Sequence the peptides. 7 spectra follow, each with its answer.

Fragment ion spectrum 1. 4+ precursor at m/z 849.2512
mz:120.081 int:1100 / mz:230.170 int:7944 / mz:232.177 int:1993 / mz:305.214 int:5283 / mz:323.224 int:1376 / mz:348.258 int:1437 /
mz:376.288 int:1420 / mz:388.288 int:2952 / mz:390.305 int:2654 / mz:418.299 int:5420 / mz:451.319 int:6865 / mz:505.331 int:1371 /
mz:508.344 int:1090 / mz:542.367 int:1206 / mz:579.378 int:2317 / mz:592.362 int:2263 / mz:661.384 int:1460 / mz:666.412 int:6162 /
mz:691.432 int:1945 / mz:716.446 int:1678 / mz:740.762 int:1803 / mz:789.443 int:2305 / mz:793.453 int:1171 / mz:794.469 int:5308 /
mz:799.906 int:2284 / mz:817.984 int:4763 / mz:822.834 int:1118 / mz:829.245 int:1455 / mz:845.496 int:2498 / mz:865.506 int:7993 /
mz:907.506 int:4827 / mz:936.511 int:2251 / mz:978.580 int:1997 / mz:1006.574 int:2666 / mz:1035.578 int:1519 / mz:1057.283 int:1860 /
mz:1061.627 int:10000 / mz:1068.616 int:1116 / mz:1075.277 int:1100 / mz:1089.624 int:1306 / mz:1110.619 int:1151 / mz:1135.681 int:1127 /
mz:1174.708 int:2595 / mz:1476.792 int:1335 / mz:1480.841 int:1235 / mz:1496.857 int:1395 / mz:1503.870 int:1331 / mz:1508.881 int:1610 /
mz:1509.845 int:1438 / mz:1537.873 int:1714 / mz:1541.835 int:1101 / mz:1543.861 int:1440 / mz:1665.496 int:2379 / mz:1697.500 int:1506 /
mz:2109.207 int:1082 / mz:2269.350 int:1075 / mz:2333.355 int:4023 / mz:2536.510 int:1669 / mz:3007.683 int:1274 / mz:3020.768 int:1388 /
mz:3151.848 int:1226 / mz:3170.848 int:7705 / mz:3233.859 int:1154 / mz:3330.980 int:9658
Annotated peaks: 1061.627: y7; 865.506: y5; 451.319: y1; 666.412: y3; 418.299: b1; 794.469: y4; 305.214: cleaved tag; 907.506: b6; 2333.355: b13; 1006.574: b7; 390.305: a1; 1174.708: y8; 579.378: y2; 592.362: b3; 978.580: a7; 691.432: b4; 740.762: b12+++; 2536.510: b16-CH4SO; 1697.500: parent++; 505.331: b2; 793.453: b9++; 2269.350: b13-CH4SO
Assignment: [TMTpro]-ISSVSEVM[Oxidation]K[TMTpro]DSK[TMTpro]LPVAQSQK[TMTpro]
Estimated probability: 99%
Next best: -
Modified residues: a TMTpro tag on the N-terminus, oxidation on M8, a TMTpro tag on K9, a TMTpro tag on K12 and a TMTpro tag on K20
Formula: C124[13C]28H261N29[15N]8O45S
Error: +1.8 ppm

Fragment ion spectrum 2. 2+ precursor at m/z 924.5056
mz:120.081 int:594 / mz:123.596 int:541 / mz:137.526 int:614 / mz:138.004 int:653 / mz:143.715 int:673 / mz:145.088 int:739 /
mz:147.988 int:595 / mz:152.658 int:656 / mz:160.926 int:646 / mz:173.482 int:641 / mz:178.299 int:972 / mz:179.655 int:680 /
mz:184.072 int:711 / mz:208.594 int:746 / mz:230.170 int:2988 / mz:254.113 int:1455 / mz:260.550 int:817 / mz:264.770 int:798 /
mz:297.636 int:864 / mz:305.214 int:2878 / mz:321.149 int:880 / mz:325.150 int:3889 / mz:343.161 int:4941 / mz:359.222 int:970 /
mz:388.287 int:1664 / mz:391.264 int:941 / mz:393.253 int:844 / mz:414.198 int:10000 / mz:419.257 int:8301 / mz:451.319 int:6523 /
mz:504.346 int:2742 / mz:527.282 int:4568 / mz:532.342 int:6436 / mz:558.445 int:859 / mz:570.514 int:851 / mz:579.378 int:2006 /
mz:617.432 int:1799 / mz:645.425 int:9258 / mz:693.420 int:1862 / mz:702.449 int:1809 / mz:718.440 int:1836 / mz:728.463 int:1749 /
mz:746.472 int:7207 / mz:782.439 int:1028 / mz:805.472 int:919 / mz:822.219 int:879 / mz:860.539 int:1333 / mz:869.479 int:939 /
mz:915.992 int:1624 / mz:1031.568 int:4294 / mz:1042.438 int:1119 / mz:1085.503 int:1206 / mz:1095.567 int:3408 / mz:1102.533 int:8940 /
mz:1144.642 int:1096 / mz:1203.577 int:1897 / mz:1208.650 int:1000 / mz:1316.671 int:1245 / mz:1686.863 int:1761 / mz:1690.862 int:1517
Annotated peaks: 645.425: b3; 1102.533: y6; 419.257: b1; 746.472: b4; 451.319: y1; 532.342: b2; 305.214: cleaved tag; 504.346: a2; 579.378: y2; 1203.577: y7; 693.420: y3; 617.432: a3; 728.463: b4-H2O; 915.992: parent-NH3++; 1316.671: y8; 1085.503: y6-NH3; 391.264: a1
Assignment: [+304.2071]-NLLTPC[+45.9877]YNQK[+304.2071]
Estimated probability: 90%
Next best: -

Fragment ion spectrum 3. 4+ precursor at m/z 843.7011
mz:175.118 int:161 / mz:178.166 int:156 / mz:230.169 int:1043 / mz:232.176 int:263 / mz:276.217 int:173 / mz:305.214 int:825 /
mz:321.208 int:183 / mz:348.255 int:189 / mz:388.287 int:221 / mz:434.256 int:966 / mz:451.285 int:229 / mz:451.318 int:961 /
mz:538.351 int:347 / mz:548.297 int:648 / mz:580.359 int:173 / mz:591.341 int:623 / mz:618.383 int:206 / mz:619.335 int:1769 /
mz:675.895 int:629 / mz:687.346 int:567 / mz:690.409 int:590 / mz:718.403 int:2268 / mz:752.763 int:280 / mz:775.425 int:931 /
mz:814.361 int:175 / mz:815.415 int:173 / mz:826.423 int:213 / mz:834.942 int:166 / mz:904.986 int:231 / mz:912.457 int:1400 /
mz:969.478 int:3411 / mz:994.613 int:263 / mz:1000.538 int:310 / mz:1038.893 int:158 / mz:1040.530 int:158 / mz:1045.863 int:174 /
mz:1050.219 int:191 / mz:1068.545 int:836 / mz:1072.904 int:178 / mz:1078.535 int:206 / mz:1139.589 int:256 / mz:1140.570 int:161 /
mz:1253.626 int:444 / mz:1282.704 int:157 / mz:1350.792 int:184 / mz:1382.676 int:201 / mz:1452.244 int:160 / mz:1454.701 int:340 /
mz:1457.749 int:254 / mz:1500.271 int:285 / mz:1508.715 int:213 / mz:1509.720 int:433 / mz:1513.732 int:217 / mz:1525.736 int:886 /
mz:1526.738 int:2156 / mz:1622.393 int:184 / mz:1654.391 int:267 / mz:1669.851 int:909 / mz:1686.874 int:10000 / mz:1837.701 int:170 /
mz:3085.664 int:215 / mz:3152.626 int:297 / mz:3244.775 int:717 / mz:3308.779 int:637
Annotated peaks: 434.256: b1; 451.318: y1; 305.214: cleaved tag; 675.895: b6++; 1253.626: y15++; 994.613: b3; 618.383: b5++; 1350.792: b6; 580.359: y2
Assignment: [TMTpro]-EK[TMTpro]QLQDAEQEM[Oxidation]EEM[Oxidation]K[TMTpro]EK[TMTpro]
Estimated probability: 90%
Next best: -
Modified residues: a TMTpro tag on the N-terminus, a TMTpro tag on K2, oxidation on M11, oxidation on M14, a TMTpro tag on K15 and a TMTpro tag on K17
Formula: C118[13C]28H243N27[15N]8O49S2
Error: +0.3 ppm

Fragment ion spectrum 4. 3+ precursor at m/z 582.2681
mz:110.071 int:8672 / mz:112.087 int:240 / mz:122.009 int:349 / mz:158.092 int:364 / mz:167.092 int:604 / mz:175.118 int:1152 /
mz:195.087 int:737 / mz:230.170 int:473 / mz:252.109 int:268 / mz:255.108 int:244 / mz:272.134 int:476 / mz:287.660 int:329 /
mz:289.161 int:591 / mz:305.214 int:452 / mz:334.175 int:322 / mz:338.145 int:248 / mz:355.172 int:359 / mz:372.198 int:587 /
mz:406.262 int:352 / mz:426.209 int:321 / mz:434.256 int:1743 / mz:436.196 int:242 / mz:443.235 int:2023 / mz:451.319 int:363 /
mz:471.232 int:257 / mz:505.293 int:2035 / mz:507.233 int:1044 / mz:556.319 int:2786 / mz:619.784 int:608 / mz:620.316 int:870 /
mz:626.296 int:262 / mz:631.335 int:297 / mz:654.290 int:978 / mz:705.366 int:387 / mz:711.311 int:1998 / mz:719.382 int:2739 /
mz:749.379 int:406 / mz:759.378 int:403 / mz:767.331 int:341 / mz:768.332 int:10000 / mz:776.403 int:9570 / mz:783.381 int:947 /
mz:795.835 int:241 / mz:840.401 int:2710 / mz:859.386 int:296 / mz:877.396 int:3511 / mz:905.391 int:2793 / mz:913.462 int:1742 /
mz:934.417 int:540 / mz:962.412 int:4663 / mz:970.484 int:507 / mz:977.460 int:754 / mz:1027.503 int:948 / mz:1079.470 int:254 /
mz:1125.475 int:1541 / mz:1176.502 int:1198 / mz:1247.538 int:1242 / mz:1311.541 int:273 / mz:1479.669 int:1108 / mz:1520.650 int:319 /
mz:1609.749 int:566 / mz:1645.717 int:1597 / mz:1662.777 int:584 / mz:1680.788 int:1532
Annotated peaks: 768.332: b5; 776.403: y7-CH4SO; 110.071: imm(H); 962.412: b7; 877.396: a6; 905.391: b6; 556.319: y5-CH4SO; 719.382: y6-CH4SO; 840.401: y7; 505.293: b2; 443.235: y4-CH4SO; 711.311: b4; 434.256: b1; 913.462: y8-CH4SO; 1125.475: b8; 1247.538: y12-CH4SO; 1176.502: y11-CH4SO; 175.118: y1; 507.233: y4; 654.290: b3; 1027.503: y10-CH4SO; 783.381: y6; 620.316: y5; 977.460: y8; 195.087: int(GH); 619.784: b9++; 167.092: int(GH-CO); 289.161: y2; 372.198: y3-CH4SO; 934.417: a7; 970.484: y9-CH4SO; 272.134: y2-NH3; 305.214: cleaved tag; 158.092: y1-NH3; 406.262: a1; 334.175: int(GYL); 1311.541: y12; 252.109: int(GGH); 626.296: a3; 471.232: int(HGYL); 436.196: y3; 112.087: imm(R-NH3)
Assignment: [+304.2071]-EAC[+45.9877]GGHGYLAM[+15.9949]NR
Estimated probability: 90%
Next best: -

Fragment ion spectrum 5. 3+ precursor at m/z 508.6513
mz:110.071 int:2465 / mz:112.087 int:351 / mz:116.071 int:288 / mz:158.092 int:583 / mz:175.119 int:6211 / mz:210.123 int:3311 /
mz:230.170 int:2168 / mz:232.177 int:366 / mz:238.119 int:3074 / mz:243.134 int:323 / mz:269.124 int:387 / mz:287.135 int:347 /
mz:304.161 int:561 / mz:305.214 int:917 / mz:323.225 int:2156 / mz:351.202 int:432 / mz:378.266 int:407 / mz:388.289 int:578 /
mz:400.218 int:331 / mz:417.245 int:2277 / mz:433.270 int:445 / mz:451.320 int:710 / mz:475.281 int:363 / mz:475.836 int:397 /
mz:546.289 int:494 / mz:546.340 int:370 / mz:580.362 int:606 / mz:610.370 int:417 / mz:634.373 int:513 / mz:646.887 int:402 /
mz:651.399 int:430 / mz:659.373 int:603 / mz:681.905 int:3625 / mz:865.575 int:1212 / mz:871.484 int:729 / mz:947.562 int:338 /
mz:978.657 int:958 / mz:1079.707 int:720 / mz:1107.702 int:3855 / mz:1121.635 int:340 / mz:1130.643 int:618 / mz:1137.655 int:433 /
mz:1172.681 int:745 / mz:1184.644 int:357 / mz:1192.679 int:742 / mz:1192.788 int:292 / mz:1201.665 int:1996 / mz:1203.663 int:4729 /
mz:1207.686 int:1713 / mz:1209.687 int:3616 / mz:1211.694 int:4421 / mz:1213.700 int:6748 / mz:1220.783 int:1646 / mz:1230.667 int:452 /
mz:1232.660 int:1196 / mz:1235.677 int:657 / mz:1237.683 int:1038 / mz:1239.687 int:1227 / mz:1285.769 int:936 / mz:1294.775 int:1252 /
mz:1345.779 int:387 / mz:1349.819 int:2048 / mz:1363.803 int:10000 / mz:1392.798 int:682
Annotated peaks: 175.119: y1; 1107.702: b4; 417.245: y3; 1349.819: b6; 1220.783: b5; 865.575: b2; 978.657: b3; 305.214: cleaved tag; 1079.707: a4; 659.373: y5; 158.092: y1-NH3; 304.161: y2; 546.289: y4; 433.270: b1; 546.340: y6++; 112.087: imm(R-NH3); 287.135: y2-NH3; 400.218: y3-NH3; 1192.788: a5
Assignment: [TMTpro]-QK[TMTpro]LELER
Estimated probability: 95%
Next best: -
Modified residues: a TMTpro tag on the N-terminus and a TMTpro tag on K2
Formula: C55[13C]14H120N14[15N]4O19
Error: -0.5 ppm

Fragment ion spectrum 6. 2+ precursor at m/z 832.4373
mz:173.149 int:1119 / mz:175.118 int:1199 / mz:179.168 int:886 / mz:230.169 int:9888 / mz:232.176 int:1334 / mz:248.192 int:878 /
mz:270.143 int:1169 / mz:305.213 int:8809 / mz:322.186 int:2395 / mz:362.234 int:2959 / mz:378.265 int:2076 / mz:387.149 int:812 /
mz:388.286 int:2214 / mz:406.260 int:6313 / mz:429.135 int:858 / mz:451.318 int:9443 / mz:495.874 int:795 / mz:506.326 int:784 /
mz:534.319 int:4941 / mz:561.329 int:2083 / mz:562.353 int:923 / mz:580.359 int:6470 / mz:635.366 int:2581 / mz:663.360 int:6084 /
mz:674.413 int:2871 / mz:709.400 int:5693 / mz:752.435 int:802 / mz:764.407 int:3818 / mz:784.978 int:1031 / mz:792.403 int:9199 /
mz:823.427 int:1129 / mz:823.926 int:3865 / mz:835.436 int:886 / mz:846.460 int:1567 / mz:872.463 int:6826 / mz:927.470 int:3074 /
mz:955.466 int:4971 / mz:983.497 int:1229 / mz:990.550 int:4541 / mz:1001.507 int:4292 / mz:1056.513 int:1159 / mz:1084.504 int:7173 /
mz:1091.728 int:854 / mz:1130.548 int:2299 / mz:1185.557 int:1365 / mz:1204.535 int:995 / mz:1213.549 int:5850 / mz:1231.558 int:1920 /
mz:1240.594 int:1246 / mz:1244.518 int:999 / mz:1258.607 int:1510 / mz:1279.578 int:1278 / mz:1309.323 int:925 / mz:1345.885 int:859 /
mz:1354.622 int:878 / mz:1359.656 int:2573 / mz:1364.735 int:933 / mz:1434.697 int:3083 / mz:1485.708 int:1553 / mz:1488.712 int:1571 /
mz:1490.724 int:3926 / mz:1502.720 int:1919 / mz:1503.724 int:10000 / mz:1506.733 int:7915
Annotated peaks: 451.318: y1; 792.403: b4; 305.213: cleaved tag; 1084.504: b6; 872.463: y4; 580.359: y2; 406.260: b1; 663.360: b3; 1213.549: b7; 709.400: y3; 955.466: b5; 534.319: b2; 1001.507: y5; 823.926: parent-NH3++; 764.407: a4; 927.470: a5; 635.366: a3; 1130.548: y6; 378.265: a1; 1258.607: y7; 1185.557: a7; 1240.594: y7-H2O; 983.497: y5-H2O; 1056.513: a6; 823.427: parent-H2O++; 562.353: y2-H2O; 387.149: int(QEE); 506.326: a2
Assignment: [TMTpro]-TQEEYEEK[TMTpro]
Estimated probability: 99%
Next best: -
Modified residues: a TMTpro tag on the N-terminus and a TMTpro tag on K8
Formula: C60[13C]14H116N12[15N]4O26
Error: +0.2 ppm

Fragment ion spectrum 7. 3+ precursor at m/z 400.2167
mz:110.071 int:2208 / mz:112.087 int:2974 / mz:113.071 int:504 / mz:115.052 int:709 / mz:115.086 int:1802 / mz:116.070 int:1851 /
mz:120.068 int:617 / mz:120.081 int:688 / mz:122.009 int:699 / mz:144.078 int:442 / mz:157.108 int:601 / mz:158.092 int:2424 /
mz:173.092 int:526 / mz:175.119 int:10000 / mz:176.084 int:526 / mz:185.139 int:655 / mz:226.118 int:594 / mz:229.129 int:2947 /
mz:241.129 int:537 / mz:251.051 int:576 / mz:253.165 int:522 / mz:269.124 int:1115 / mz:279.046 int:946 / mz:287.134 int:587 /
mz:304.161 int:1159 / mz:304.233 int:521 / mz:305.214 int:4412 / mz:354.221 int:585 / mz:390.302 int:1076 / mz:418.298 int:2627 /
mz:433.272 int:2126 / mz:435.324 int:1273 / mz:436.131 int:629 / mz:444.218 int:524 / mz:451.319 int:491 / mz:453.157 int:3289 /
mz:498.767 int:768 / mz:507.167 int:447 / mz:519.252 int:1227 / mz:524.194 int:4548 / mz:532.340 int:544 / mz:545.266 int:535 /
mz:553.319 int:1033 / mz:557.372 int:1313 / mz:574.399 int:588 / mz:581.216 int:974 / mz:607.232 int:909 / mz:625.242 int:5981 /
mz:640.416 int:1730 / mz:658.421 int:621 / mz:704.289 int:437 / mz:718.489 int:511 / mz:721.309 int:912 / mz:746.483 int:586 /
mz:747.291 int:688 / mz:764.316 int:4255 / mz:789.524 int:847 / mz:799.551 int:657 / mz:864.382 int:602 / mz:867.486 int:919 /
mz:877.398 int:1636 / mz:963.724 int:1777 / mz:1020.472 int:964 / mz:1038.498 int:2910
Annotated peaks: 175.119: y1; 625.242: y5; 524.194: y4; 305.214: cleaved tag; 764.316: y6-NH3; 453.157: y3; 112.087: imm(R-NH3); 418.298: b1; 158.092: y1-NH3; 557.372: b2-NH3; 304.161: y2; 390.302: a1; 279.046: int(C[+45.9877]E); 607.232: y5-H2O; 436.131: y3-NH3; 658.421: b3-NH3; 157.108: y1-H2O; 574.399: b2; 287.134: y2-NH3; 746.483: b4; 251.051: int(C[+45.9877]E-CO); 173.092: int(TA); 718.489: a4; 507.167: y4-NH3
Assignment: [+304.2071]-LRTAC[+45.9877]ER
Estimated probability: 90%
Next best: -

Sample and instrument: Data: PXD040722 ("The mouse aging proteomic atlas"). Sample from Mus musculus. Proteomic atlas of aging across eight mouse tissues (aorta, brain, heart, kidney, liver, lung, gastrocnemius muscle, abdominal skin) from male mice aged 6, 15, 24 and 30 months, with 4 biological replicates per age. Whole-tissue lysates and, for five tissues, a low-soluble protein-enriched fraction were analysed with TMT16plex labelling, so each multiplexed run combines all ages. Cleaved with trypsin. The spectra were recorded on Orbitrap Fusion Lumos.